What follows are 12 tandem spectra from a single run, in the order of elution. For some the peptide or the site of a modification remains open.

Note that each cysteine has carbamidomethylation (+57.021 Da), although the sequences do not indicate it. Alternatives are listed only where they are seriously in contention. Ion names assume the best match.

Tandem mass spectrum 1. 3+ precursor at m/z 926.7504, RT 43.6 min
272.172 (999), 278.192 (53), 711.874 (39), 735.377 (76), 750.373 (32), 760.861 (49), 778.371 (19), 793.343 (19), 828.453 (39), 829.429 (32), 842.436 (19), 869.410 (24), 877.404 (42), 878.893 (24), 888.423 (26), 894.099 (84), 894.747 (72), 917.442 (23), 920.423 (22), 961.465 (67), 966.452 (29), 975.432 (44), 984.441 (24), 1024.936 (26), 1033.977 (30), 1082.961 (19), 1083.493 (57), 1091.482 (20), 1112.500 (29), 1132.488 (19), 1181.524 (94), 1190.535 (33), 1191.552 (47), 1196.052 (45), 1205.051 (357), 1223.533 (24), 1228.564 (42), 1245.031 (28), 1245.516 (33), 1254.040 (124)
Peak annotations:
m/z 272.17: y2 +PR
m/z 842.44: y8
m/z 750.37: y14++
m/z 975.43: b9
m/z 1112.50: b10 +H
m/z 1082.96: b19++
m/z 1132.49: b20++ +V
m/z 1254.04: b23++ +GAD
m/z 1181.52: b11-H3PO4
m/z 984.44: b18-H3PO4++
m/z 1033.98: b19-H3PO4++
m/z 1083.49: b20-H3PO4++
m/z 1205.05: b23-H3PO4++
m/z 1245.03: b23-H2O++
m/z 1245.52: b23-NH3++
m/z 894.10: p-H3PO4+++
Call: SESGTDLREHS[+79.9663]PSESEKEVVGADPR, 80% or something unlisted, 20%

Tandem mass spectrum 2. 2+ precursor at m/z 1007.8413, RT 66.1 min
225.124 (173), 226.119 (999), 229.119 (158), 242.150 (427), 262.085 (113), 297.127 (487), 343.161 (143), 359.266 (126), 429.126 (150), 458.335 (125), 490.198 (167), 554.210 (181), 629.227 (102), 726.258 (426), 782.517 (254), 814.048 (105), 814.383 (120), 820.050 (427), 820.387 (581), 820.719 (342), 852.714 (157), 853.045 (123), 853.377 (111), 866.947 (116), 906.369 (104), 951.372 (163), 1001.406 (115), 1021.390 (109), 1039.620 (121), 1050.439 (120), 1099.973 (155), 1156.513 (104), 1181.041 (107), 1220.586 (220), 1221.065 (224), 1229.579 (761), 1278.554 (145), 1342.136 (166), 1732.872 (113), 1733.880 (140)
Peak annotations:
m/z 297.13: y2 +FM
m/z 229.12: b2 +VE
m/z 343.16: b3 +N
m/z 490.20: b4 +M[+15.9949]
m/z 906.37: b8
m/z 1021.39: b9 +D
Call: VENM[+15.9949]SSNQDGNDS[+79.9663]DEFM, 90%
Precursor error: +3.7 ppm | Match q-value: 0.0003 | Source protein: Coiled-coil domain-containing protein 25 (CCDC25, Q86WR0) | Residues the ladder does not order: V1-E2, S5-Q8, G10-E15, F16-M17

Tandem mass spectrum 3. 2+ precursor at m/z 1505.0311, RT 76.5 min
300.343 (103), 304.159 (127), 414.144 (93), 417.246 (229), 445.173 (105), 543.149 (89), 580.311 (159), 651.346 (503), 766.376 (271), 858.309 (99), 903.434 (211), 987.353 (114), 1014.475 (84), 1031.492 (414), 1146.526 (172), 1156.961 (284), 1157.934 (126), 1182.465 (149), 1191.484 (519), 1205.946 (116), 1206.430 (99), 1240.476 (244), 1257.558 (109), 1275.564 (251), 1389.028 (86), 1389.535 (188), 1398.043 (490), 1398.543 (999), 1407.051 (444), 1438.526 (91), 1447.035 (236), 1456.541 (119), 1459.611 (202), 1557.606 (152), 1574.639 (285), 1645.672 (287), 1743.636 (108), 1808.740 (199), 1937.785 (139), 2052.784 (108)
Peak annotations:
m/z 304.16: y2 +ER
m/z 417.25: y3 +L
m/z 580.31: y4 +Y
m/z 651.35: y5 +A
m/z 766.38: y6 +D
m/z 903.43: y7 +H
m/z 1031.49: y8 +Q
m/z 1146.53: y9 +D
m/z 1275.56: y10 +E
m/z 1557.61: y12 +S[+79.9663]D
m/z 1743.64: y14 +AD
m/z 1014.48: y8-NH3
m/z 1257.56: y10-H2O
m/z 1459.61: y12-H3PO4
m/z 1574.64: y13-H3PO4
m/z 1645.67: y14-H3PO4
m/z 1808.74: y15-H3PO4
m/z 1937.79: y16-H3PO4
m/z 2052.78: y17-H3PO4
m/z 1240.48: y20-H3PO4++
m/z 414.14: b4-H2O
m/z 543.15: PS[+79.9663]YD internal
Call: EGMNPS[+79.9663]YDEYADS[+79.9663]DEDQHDAYLER, 95%
Precursor error: +3.6 ppm | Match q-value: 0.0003 | Source protein: FACT complex subunit SSRP1 (SSRP1, Q08945) | Residues the ladder does not order: E1-Y10, A11-D12, S13-D14, E23-R24

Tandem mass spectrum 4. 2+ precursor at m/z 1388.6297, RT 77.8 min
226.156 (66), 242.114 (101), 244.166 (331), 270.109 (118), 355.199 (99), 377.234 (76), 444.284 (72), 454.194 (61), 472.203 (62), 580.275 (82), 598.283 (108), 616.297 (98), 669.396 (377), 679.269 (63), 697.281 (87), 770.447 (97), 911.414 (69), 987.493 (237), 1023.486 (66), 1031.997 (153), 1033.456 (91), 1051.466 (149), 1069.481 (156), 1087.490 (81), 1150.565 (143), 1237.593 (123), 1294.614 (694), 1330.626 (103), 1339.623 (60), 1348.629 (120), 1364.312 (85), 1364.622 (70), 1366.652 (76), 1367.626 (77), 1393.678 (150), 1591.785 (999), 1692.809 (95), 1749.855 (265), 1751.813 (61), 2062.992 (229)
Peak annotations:
m/z 244.17: y2 +PK
m/z 444.28: y4 +SL
m/z 669.40: y6 +PQ
m/z 770.45: y7 +T
m/z 987.49: y9 +GC
m/z 1150.57: y10 +Y
m/z 1237.59: y11 +S
m/z 1294.61: y12 +G
m/z 1393.68: y13 +V
m/z 1591.79: y15 +PT
m/z 1749.86: y17 +GT
m/z 2062.99: y20 +PSE
m/z 1032.00: y20++
m/z 226.16: y2-H2O
m/z 1023.49: y20-NH3++
m/z 242.11: b3-H2O
m/z 355.20: b4-H2O
m/z 616.30: b7-H3PO4
m/z 1087.49: b12-H3PO4
m/z 1339.62: p-H3PO4++
m/z 472.20: PSEGT internal
Call: TASISSS[+79.9663]PSEGTPTVGSYGCTPQSLPK, 45% or TAS[+79.9663]ISSSPSEGTPTVGSYGCTPQSLPK, 15% or TASIS[+79.9663]SSPSEGTPTVGSYGCTPQSLPK, 15% or TASISS[+79.9663]SPSEGTPTVGSYGCTPQSLPK, 15%
Source protein: La-related protein 1 (LARP1, Q6PKG0)

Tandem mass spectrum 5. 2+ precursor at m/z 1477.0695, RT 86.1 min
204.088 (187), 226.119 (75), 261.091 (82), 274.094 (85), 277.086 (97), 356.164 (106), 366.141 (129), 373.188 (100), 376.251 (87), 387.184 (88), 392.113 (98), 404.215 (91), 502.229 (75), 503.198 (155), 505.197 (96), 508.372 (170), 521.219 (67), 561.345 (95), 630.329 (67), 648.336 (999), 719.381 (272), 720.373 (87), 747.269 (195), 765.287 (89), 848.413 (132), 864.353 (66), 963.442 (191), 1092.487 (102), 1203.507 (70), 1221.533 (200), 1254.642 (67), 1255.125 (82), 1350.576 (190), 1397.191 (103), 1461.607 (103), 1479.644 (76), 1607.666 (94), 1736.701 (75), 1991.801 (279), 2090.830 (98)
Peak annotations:
m/z 404.22: y3 +QEK
m/z 648.34: y5 +PF
m/z 719.38: y6 +A
m/z 848.41: y7 +E
m/z 963.44: y8 +D
m/z 1092.49: y9 +E
m/z 1221.53: y10 +E
m/z 1350.58: y11 +E
m/z 1607.67: y13 +EQ
m/z 1736.70: y14 +E
m/z 261.09: b2 +EM
m/z 521.22: b4 +LM[+15.9949]
m/z 765.29: b6 +ED
m/z 864.35: b7 +V
m/z 387.18: y3-NH3
m/z 630.33: y5-H2O
m/z 1203.51: y10-H2O
m/z 1461.61: y12-NH3
m/z 1991.80: y17-H3PO4
m/z 356.16: b3-H2O
m/z 503.20: b4-H2O
m/z 747.27: b6-H2O
m/z 277.09: M[+15.9949]E internal
m/z 373.19: PFQ internal
m/z 392.11: M[+15.9949]ED internal
m/z 502.23: PFQE internal
m/z 505.20: LM[+15.9949]ED internal
Call: EMLM[+15.9949]EDVGS[+79.9663]EEEQEEEDEAPFQEK, 85% or EM[+15.9949]LMEDVGS[+79.9663]EEEQEEEDEAPFQEK, 10%
Precursor error: +5.2 ppm | Source protein: Nuclear ubiquitous casein and cyclin-dependent kinase substrate 1 (NUCKS1, Q9H1E3) | Residues the ladder does not order: E1-M2, L3-M4, E5-D6, G8-E10, E12-Q13, P20-F21, Q22-K24

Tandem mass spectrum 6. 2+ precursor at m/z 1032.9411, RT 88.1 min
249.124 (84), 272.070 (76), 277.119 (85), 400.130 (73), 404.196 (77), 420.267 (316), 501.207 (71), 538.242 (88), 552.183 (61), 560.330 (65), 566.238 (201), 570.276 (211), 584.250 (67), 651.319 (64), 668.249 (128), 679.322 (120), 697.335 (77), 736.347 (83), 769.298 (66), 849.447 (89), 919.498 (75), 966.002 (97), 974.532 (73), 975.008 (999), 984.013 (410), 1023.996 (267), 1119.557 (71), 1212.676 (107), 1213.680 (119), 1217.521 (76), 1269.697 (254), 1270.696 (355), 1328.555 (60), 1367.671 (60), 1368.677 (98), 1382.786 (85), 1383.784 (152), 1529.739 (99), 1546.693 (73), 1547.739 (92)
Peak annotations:
m/z 404.20: y3 +PCK
m/z 668.25: y5 +PS[+79.9663]
m/z 769.30: y6 +T
m/z 1217.52: y10
m/z 1546.69: y13 +SLE
m/z 570.28: y5-H3PO4
m/z 1119.56: y10-H3PO4
m/z 1328.56: y11-H2O
m/z 272.07: b2-H2O
m/z 400.13: b3-H2O
Call: ECQTSLETSIFTPS[+79.9663]PCK, 90%
Precursor error: +4.6 ppm | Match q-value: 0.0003 | Source protein: Hamartin (TSC1, Q92574) | Residues the ladder does not order: E1-T4, S5-E7, T8-F11, P13-S14, P15-K17

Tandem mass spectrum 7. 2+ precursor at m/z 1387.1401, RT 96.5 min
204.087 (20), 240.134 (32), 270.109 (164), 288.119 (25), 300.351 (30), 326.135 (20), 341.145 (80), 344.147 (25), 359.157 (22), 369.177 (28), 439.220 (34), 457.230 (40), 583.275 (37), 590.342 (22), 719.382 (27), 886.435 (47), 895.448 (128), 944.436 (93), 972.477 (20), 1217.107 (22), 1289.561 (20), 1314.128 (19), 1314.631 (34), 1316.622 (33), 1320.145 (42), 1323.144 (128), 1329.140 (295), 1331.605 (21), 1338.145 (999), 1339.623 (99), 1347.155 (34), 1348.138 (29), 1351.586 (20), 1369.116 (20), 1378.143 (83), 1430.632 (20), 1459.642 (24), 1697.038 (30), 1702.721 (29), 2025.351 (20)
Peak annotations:
m/z 590.34: y5
m/z 719.38: y6 +E
m/z 1331.61: y12
m/z 944.44: y20++
m/z 344.15: b3 +[+42.0106]-AET
m/z 457.23: b4 +L
m/z 895.45: y20-H3PO4++
m/z 1217.11: y27-H3PO4++
m/z 326.14: b3-H2O
m/z 439.22: b4-H2O
m/z 583.28: b6-H2O
m/z 1338.15: p-H3PO4++
m/z 1378.14: p-H2O++
m/z 270.11: ETG-H2O internal
m/z 288.12: ETG internal
Call: [+42.0106]-AETLSGLGDSGAAGAAALSSASS[+79.9663]ETGTRR, 25% or [+42.0106]-AETLSGLGDSGAAGAAALSSAS[+79.9663]SETGTRR, 25% or [+42.0106]-AETLSGLGDSGAAGAAALSS[+79.9663]ASSETGTRR, 20% or [+42.0106]-AETLSGLGDSGAAGAAALS[+79.9663]SASSETGTRR, 15%
Source protein: Scaffold attachment factor B1 (SAFB, Q15424)

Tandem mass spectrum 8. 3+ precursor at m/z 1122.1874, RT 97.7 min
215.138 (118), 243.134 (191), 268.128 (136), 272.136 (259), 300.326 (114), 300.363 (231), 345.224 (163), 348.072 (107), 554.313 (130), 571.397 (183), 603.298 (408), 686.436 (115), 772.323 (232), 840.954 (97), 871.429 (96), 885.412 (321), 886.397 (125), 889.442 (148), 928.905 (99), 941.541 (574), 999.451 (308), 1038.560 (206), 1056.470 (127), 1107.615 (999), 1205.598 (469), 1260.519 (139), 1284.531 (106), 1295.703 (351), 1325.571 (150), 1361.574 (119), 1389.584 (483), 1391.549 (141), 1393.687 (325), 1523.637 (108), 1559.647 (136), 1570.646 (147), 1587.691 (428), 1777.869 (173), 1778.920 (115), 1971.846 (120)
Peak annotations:
m/z 345.22: y3 +GLR
m/z 571.40: y5 +LL
m/z 941.54: y9
m/z 1205.60: y11 +PS[+79.9663]
m/z 603.30: y11++
m/z 1393.69: y13 +ST
m/z 1777.87: y17
m/z 889.44: y17++
m/z 272.14: b2 +RD
m/z 772.32: b7
m/z 885.41: b8 +I
m/z 999.45: b9 +N
m/z 1056.47: b10 +G
m/z 1260.52: b12 +GM[+15.9949]
m/z 1389.58: b13 +E
m/z 1587.69: b15 +PT
m/z 886.40: b17++ +PS
m/z 1971.85: b19 +TV
m/z 1107.62: y11-H3PO4
m/z 554.31: y11-H3PO4++
m/z 1295.70: y13-H3PO4
m/z 1325.57: b13-CH4SO
m/z 1570.65: b15-NH3
m/z 1361.57: a13
Call: RDPSSNDINGGM[+15.9949]EPTPSTVSTPS[+79.9663]PSADLLGLR, 90%
Precursor error: +3.4 ppm | Source protein: AP-2 complex subunit alpha-1 (AP2A1, O95782) | Residues the ladder does not order: R1-D2, P3-D7, G11-M12, P14-T15, P16-S17, T18-V19, S20-T21, P22-S23, P24-D27, G30-R32

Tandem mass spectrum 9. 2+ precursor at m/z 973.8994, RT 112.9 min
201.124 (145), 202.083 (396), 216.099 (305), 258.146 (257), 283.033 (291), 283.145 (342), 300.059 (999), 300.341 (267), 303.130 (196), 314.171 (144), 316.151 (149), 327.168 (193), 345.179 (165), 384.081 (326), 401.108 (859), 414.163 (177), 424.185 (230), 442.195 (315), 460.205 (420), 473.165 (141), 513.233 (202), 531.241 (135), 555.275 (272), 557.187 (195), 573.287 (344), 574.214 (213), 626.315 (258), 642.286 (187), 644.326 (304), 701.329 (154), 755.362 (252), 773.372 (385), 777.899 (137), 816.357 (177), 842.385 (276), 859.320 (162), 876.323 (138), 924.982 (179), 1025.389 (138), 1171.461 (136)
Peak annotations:
m/z 300.06: y2 +NS[+79.9663]
m/z 401.11: y3 +T
m/z 258.15: b3 +SGL
m/z 345.18: b4 +S
m/z 460.21: b5 +D
m/z 573.29: b6 +L
m/z 644.33: b7 +A
m/z 773.37: b8 +E
m/z 202.08: y2-H3PO4
m/z 283.03: y2-NH3
m/z 303.13: y3-H3PO4
m/z 384.08: y3-NH3
m/z 876.32: y8-H3PO4
m/z 327.17: b4-H2O
m/z 442.20: b5-H2O
m/z 555.28: b6-H2O
m/z 626.32: b7-H2O
m/z 755.36: b8-H2O
m/z 842.39: b9-H2O
m/z 201.12: LS internal
m/z 216.10: TN internal
m/z 314.17: LAE internal
m/z 316.15: LSD internal
m/z 473.17: NDNE internal
Call: SGLSDLAESLTNDNETNS[+79.9663], 98%
Precursor error: +2.7 ppm | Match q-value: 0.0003 | Source protein: THO complex subunit 1 (THOC1, Q96FV9) | Residues the ladder does not order: S1-L3, S9-E15, N17-S18

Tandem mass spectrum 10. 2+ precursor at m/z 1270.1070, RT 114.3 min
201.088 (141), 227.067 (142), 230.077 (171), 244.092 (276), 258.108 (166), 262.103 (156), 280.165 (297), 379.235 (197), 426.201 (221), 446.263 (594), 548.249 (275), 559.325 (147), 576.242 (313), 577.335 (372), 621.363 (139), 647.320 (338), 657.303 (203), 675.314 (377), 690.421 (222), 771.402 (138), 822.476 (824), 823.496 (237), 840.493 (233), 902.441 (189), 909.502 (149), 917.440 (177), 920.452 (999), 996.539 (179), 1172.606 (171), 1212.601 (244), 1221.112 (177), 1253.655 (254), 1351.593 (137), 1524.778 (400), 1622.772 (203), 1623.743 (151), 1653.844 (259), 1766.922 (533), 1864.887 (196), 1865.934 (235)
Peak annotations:
m/z 446.26: y4
m/z 920.45: y8
m/z 1622.77: y15
m/z 1864.89: y17 +LE
m/z 576.24: b5
m/z 675.31: b6 +V
m/z 917.44: b8 +LE
m/z 822.48: y8-H3PO4
m/z 902.44: y8-H2O
m/z 909.50: y9-H3PO4
m/z 996.54: y10-H3PO4
m/z 1253.66: y12-H3PO4
m/z 1524.78: y15-H3PO4
m/z 1653.84: y16-H3PO4
m/z 1766.92: y17-H3PO4
m/z 577.34: b6-H3PO4
m/z 657.30: b6-H2O
m/z 690.42: b7-H3PO4
m/z 548.25: a5
m/z 647.32: a6
m/z 1221.11: p-H3PO4++
m/z 258.11: EQ internal
Call: T[+79.9663]PSPLVLEGTIEQSSPPLS[+79.9663]PTTK, 45% or TPS[+79.9663]PLVLEGTIEQSSPPLS[+79.9663]PTTK, 45%
Source protein: Lymphocyte-specific protein 1 (LSP1, P33241)

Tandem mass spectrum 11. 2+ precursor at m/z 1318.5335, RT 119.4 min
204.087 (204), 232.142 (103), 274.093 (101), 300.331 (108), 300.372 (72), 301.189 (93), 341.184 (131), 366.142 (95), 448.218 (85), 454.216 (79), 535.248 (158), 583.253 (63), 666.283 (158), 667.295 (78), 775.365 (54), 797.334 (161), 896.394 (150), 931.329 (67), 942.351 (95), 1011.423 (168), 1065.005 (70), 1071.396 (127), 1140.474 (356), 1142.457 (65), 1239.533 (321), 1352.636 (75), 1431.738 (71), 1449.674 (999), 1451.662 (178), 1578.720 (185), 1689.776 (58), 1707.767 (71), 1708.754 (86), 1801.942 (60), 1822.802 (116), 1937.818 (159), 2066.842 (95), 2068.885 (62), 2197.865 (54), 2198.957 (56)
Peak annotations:
m/z 232.14: y2 +GR
m/z 448.22: y4 +SE
m/z 535.25: y5 +S
m/z 666.28: y6 +M
m/z 797.33: y7 +M
m/z 896.39: y8 +V
m/z 1011.42: y9 +D
m/z 1140.47: y10 +E
m/z 1239.53: y11 +V
m/z 1352.64: y12 +I
m/z 1449.67: y13 +P
m/z 1578.72: y14 +E
m/z 1707.77: y15 +E
m/z 1822.80: y16 +D
m/z 1937.82: y17 +D
m/z 2066.84: y18 +E
m/z 2197.87: y19 +M
m/z 1689.78: y15-H2O
m/z 341.18: b4-H3PO4
Call: GTS[+79.9663]LMEDDEEPIVEDVMMSSEGR, 75% or GT[+79.9663]SLMEDDEEPIVEDVMMSSEGR, 25%
Source protein: Cohesin subunit SA-2 (STAG2, Q8N3U4)

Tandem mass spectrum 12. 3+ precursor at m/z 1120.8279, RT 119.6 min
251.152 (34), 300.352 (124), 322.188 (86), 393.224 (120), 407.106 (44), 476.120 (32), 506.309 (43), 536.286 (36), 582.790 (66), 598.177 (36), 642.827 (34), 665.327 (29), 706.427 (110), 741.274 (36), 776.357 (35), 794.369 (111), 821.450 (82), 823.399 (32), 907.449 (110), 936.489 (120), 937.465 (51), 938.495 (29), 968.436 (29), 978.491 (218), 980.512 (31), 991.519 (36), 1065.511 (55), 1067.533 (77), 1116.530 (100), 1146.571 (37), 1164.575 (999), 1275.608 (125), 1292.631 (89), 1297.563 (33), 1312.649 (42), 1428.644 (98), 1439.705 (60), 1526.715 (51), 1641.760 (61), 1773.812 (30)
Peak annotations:
m/z 393.22: y3 +AFR
m/z 506.31: y4 +I
m/z 706.43: y6 +SL
m/z 821.45: y7 +D
m/z 936.49: y8 +D
m/z 1164.58: y10 +PM
m/z 582.79: y10++
m/z 1292.63: y11 +Q
m/z 1439.71: y12 +F
m/z 1641.76: y14 +DS
m/z 251.15: b2 +LH
m/z 322.19: b3 +A
m/z 536.29: b5 +VD
m/z 665.33: b6 +E
m/z 794.37: b7 +E
m/z 907.45: b8 +L
m/z 978.49: b9 +A
m/z 1428.64: b13
m/z 1146.57: y10-H2O
m/z 1275.61: y11-NH3
m/z 776.36: b7-H2O
m/z 407.11: CMD internal
Call: LHAVDEELASS[+79.9663]PVCMDSFQPMDDSLIAFR, 95%
Precursor error: +2.1 ppm | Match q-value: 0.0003 | Source protein: GON-4-like protein (GON4L, Q3T8J9) | Residues the ladder does not order: L1-H2, V4-D5, S10-V13, C14-M15, D16-S17, P20-M21, S24-L25, A27-R29

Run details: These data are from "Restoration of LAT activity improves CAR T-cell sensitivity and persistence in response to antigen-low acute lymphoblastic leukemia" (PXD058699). In terms of species, the sample is from Homo sapiens. Experimental condition: strain: Jurkat (CD22BBz CAR clone) co-incubated with NALM6; material: cells; time: 15 min co-incubation; extract: phosphopeptides (TiO2 and Fe-NTA enrichment); fraction: high pH fraction 6. Cleaved with trypsin. Instrument used: Q Exactive HF-X. Fragmentation used: HCD.